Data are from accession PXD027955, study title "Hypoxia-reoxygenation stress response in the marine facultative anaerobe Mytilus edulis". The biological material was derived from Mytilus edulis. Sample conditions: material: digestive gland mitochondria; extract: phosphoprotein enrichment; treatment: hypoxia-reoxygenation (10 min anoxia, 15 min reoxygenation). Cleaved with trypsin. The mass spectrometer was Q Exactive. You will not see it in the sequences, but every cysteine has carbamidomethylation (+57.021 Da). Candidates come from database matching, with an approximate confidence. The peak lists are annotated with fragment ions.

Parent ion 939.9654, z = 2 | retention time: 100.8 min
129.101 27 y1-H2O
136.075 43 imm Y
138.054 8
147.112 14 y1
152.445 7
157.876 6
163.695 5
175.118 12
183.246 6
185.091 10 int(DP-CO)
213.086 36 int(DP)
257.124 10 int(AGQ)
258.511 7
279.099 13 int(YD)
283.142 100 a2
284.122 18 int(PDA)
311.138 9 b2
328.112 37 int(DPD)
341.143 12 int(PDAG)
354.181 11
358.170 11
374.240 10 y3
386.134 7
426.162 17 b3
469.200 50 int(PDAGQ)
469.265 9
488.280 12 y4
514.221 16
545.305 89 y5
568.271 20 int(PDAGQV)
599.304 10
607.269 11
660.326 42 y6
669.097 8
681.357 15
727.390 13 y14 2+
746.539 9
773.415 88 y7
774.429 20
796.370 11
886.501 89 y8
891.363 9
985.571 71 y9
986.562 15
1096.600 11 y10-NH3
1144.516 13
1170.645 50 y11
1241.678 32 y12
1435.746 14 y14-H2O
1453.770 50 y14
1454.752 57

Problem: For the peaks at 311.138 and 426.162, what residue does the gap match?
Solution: Gap of 115.024 observed, consistent with residue mass 115.027 for aspartate (D).

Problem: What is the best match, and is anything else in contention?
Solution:
#1 FYDPDAGQVLLDGNNIK, probability 99%